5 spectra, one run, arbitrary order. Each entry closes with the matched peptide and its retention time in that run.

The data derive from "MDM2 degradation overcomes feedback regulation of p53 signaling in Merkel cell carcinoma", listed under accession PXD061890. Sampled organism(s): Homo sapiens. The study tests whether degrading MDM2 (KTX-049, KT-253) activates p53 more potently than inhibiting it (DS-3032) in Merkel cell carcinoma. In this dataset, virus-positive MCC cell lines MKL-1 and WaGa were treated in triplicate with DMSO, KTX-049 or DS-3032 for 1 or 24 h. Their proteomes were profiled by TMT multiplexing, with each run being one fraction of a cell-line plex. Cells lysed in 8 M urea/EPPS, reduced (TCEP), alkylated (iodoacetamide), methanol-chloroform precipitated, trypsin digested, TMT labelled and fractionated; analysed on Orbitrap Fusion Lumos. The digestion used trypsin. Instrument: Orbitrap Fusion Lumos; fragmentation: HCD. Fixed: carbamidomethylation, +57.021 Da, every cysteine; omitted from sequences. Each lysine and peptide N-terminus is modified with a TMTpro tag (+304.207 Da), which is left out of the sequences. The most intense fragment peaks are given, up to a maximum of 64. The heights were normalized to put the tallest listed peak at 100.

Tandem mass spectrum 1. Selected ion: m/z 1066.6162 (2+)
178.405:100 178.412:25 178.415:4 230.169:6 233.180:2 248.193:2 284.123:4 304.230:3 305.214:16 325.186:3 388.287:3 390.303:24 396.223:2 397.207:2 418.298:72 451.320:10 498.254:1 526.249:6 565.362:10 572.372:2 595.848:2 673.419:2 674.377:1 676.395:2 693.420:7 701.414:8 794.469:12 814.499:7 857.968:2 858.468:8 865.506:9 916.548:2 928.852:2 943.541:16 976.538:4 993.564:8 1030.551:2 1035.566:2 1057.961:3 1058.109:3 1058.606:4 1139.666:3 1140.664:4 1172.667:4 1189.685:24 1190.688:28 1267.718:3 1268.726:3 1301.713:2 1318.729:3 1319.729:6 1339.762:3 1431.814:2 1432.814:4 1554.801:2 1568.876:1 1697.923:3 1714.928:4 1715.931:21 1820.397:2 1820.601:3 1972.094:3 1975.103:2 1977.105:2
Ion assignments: y1+ +K (451.320), y2+ +N (565.362), y3+ +Q (693.420), y4+ +T (794.469), y5+ +A (865.506), y6+ +Q (993.564), y8+ +PV (1189.685), y9+ +E (1318.729), y10+ +L (1431.814), y13+ +PGE (1714.928), y13++ (857.968), b1+ +L (418.298), b3+ +PG (572.372), b4+ +E (701.414), b5+ +L (814.499), b6+ +E (943.541), b8+ +PV (1139.666), b9+ +Q (1267.718), y3-NH3+ (676.395), y6-NH3+ (976.538), y8-NH3+ (1172.667), a1+ (390.303), a4+ (673.419), parent-NH3++ (1058.109), int(PGE) (284.123), int(PVQ) (325.186), int(PVQA) (396.223), int(PGEL) (397.207), int(PGELE) (526.249), tag ion (305.214), parent-NH3++ M+1 (1058.606), y8+ M+1 (1190.688), b9+ M+1 (1268.726)
Proposed peptide: LPGELEPVQATQNK, 0.99
Elution time: 40.0 minutes

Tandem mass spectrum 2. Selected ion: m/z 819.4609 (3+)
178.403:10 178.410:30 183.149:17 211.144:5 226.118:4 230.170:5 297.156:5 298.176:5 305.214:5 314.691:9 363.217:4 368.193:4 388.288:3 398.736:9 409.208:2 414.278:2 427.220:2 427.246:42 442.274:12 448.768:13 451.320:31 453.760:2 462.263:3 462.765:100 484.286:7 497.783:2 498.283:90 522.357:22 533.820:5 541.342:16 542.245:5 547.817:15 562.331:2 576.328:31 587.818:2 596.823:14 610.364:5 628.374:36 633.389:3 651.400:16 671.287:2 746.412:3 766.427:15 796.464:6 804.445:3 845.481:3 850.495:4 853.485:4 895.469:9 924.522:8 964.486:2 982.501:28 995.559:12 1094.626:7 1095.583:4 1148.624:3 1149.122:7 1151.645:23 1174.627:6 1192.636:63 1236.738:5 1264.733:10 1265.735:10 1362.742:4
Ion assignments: y1+ +K (451.320), y2+ +A (522.357), y3+ +E (651.400), y4+ +D (766.427), y5+ +E (895.469), y6+ +S (982.501), y7+ +L (1095.583), y8+ +P (1192.636), y8++ (596.823), y10+ +GI (1362.742), b1+ +H (442.274), b2+ +V (541.342), b3+ +S (628.374), b3++ (314.691), b4++ +P (363.217), b5+ +A (796.464), b5++ (398.736), b6+ +G (853.485), b6++ (427.246), b7+ +A (924.522), b7++ (462.765), b8+ +A (995.559), b8++ (498.283), b9+ +V (1094.626), b9++ (547.817), b10+ +G (1151.645), b10++ (576.328), b11+ +I (1264.733), y3-H2O+ (633.389), y6-H2O+ (964.486), y8-H2O+ (1174.627), y8-H2O++ (587.818), b3-H2O+ (610.364), b7-H2O++ (453.760), a1+ (414.278), a11+ (1236.738), int(IP-CO) (183.149), int(IP) (211.144), int(PAG) (226.118), int(PAGA) (297.156), int(PLS) (298.176), int(PAGAA) (368.193), int(PLSE) (427.220), int(PLSED) (542.245), int(PLSEDE) (671.287), tag ion (305.214), b11+ M+1 (1265.735)
Proposed peptide: HVSPAGAAVGIPLSEDEAK, 0.99
Elution time: 35.6 minutes

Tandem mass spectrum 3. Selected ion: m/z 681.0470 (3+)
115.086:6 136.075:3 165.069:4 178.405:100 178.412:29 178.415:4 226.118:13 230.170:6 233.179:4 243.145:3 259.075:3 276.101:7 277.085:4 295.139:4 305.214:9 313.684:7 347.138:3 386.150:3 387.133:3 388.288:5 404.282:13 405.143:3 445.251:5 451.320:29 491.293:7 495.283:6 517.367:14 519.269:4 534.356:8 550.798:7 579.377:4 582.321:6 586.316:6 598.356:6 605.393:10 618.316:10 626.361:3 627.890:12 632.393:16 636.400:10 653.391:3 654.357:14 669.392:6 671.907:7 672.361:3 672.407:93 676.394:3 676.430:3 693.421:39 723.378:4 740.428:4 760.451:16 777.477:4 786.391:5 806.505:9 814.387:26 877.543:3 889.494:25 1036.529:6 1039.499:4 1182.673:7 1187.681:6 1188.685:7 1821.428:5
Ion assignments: y1+ +K (451.320), y2+ +Q (579.377), y3+ +G (636.400), y4+ +G (693.421), y5+ +I (806.505), y6+ +A (877.543), b1+ +V (404.282), b2+ +I (517.367), b3+ +D (632.393), b4+ +Q (760.451), b5+ +E (889.494), b6+ +M(+15.99) (1036.529), y4-NH3+ (676.394), int(M(+15.99)QA) (347.138), int(QEM(+15.99)-H2O) (387.133), int(QEM(+15.99)) (405.143), tag ion (305.214)
Proposed peptide: VIDQEM(+15.99)QAIGGQK, 0.99
Elution time: 23.8 minutes

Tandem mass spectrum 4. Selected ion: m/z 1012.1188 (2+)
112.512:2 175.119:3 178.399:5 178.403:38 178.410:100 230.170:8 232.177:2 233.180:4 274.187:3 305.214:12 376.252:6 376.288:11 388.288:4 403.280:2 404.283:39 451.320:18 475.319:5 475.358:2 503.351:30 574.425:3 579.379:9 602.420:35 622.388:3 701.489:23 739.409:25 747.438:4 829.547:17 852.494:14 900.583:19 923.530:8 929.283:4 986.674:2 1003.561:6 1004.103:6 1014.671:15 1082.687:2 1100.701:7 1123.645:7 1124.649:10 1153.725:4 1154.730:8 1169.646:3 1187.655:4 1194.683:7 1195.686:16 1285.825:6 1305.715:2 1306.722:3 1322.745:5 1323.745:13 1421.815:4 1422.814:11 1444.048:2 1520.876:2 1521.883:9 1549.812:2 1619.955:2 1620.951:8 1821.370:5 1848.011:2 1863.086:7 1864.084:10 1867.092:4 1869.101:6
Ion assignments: y1+ +K (451.320), y2+ +Q (579.379), y3+ +C (739.409), y4+ +L (852.494), y5+ +A (923.530), y7+ +IS (1123.645), y8+ +A (1194.683), y9+ +Q (1322.745), y10+ +V (1421.815), y11+ +V (1520.876), y12+ +V (1619.955), b1+ +V (404.283), b2+ +V (503.351), b3+ +V (602.420), b4+ +V (701.489), b5+ +Q (829.547), b6+ +A (900.583), b8+ +IS (1100.701), y9-NH3+ (1305.715), b8-H2O+ (1082.687), b9-H2O+ (1153.725), a1+ (376.288), a2+ (475.358), a3+ (574.425), tag ion (305.214), y9-NH3+ M+1 (1306.722)
Proposed peptide: VVVVQAISALCQK, 0.99
Elution time: 77.4 minutes

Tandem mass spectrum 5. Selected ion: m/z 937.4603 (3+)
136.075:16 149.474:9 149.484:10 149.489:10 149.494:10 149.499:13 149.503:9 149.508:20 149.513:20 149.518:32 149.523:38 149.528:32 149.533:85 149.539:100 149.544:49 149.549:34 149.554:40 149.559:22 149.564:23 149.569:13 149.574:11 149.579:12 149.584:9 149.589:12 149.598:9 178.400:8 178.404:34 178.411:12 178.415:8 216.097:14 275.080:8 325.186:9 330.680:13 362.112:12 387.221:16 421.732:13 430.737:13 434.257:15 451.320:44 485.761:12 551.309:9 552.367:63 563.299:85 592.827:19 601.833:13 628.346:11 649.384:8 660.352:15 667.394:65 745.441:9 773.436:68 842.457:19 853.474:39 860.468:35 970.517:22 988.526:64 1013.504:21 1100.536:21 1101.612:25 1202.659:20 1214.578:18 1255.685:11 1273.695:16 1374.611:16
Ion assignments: y1+ +K (451.320), y2+ +T (552.367), y3+ +D (667.394), y4+ +W (853.474), y5+ +C (1013.504), y6+ +S (1100.536), y7+ +N (1214.578), y8+ +C (1374.611), b1+ +E (434.257), b2+ +E (563.299), b3+ +P (660.352), b4+ +L (773.436), b5+ +S (860.468), b6+ +Q (988.526), b7+ +I (1101.612), b8+ +T (1202.659), b9+ +A (1273.695), y3-H2O+ (649.384), b5-H2O+ (842.457), b6-H2O+ (970.517), b9-H2O+ (1255.685), a4+ (745.441), int(SQ) (216.097), int(CN) (275.080), int(CNS) (362.112), imm. Y (136.075)
Proposed peptide: EEPLSQITAYCNSCWDTK, 0.99
Elution time: 53.6 minutes